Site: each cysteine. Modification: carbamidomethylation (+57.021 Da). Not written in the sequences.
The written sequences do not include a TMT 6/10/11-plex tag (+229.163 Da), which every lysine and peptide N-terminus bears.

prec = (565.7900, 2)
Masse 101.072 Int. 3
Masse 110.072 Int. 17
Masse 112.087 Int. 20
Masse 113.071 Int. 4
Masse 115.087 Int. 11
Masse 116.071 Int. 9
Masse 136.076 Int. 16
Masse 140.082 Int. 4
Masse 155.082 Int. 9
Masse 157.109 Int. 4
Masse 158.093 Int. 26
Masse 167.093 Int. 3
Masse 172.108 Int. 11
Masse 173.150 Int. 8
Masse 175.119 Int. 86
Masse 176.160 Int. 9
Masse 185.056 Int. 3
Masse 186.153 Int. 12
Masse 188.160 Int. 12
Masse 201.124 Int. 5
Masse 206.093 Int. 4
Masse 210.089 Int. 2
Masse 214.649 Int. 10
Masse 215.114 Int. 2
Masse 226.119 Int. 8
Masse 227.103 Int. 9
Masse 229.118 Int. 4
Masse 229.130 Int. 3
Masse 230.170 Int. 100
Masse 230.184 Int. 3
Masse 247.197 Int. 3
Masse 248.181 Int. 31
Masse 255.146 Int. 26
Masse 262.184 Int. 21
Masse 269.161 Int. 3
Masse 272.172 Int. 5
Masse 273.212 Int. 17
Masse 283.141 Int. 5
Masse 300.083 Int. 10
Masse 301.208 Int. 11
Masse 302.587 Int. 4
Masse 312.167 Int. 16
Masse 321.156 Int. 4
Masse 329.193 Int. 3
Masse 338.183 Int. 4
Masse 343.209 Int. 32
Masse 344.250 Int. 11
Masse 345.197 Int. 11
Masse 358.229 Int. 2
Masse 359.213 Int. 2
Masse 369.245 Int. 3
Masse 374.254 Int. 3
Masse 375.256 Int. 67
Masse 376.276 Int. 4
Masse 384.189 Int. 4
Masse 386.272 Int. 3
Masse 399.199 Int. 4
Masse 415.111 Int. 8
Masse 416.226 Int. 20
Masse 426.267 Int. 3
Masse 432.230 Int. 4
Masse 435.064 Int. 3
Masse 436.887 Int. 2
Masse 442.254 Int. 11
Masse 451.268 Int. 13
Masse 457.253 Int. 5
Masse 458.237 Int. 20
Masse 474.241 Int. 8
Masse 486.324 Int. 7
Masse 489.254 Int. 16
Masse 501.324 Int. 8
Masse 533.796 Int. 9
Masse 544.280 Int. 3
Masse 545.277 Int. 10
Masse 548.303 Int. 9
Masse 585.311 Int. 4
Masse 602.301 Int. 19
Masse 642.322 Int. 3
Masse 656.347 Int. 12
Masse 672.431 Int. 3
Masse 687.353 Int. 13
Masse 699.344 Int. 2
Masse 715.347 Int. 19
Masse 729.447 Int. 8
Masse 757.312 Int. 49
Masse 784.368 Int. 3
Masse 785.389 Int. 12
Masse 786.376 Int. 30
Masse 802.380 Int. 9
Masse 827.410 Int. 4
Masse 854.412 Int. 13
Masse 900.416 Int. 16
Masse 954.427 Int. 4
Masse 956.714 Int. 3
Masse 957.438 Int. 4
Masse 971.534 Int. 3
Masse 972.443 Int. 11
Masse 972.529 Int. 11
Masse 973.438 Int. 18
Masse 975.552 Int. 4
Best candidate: DSGPESPGR (prob. 0.99)
PTMs: only the fixed ones | Calculated mass: 1129.5567 Da | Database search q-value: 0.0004 | Protein's organism: Mus musculus | Precursor neutral mass: 1129.565 Da
Explained peaks:
intact tag: 230.170
y1+: 175.119
y8+: 786.376
y1-NH3+: 158.093
y4+: 416.226
imm(R-NH3): 112.087
b5+: 715.347
b3+: 489.254
y3-NH3+: 312.167
a5+: 687.353
b1+: 345.197
b6+: 802.380
y1-H2O+: 157.109
y4-NH3+: 399.199
b2+: 432.230
b6-H2O+: 784.368
y3+: 329.193
y6+: 642.322
y2-NH3+: 215.114
y7+: 699.344

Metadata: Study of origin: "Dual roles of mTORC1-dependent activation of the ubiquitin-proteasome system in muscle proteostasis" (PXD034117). The sample material stems from Mus musculus. Sample details: material: skeletal muscle. Digestion was done with trypsin. Which instrument? Q Exactive HF.